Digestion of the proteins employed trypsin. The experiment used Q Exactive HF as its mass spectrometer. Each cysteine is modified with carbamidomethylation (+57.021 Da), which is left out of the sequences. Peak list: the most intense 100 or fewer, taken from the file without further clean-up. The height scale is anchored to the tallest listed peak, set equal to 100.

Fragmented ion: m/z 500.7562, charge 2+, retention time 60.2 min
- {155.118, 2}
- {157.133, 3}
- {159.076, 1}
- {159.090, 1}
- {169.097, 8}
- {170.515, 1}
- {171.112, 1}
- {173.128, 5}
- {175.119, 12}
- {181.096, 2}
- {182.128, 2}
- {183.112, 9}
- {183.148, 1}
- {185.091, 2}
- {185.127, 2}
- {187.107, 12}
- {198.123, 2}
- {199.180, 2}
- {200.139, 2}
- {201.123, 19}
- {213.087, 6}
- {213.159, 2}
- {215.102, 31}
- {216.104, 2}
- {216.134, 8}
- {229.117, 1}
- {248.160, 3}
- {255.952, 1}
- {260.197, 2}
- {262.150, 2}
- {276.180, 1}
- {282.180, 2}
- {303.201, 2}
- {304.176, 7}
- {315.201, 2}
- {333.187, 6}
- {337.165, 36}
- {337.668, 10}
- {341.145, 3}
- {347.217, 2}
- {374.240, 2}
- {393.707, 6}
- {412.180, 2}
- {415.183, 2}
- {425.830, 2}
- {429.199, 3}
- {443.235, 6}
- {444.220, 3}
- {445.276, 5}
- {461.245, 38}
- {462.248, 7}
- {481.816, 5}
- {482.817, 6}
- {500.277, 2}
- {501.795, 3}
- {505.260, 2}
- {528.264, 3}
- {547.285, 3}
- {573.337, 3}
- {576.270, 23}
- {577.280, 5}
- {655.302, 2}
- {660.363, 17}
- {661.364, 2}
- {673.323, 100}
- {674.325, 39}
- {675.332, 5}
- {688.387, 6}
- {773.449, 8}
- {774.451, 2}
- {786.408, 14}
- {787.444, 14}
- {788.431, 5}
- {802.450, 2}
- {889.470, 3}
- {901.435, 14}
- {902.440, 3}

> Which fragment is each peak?
175.119 y_1
262.150 y_2
333.187 y_3
461.245 y_4
576.270 y_5
673.323 y_6
337.165 y_6^2
786.408 y_7
393.707 y_7^2
901.435 y_8
215.102 b_2
443.235 y_4-H2O
444.220 y_4-NH3
187.107 a_2
159.076 int. AS
185.091 int. PD-CO
201.123 int. DL-CO
213.087 int. PD
229.117 int. DL
341.145 int. PDQ
412.180 int. PDQA
216.104 b_2 M+1
337.668 y_6^2 M+1
462.248 y_4 M+1
674.325 y_6 M+1
675.332 y_6 M+2
902.440 y_8 M+1

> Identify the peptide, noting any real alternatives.
VDLPDQASR
Conf.: near certain
Other contenders: none found

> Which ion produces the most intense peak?
The ion y_6 accounts for m/z 673.323: the last 6 residues (PDQASR), charge 1+.

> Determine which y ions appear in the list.
y1, y2, y3, y4, y5, y6, y7 and y8.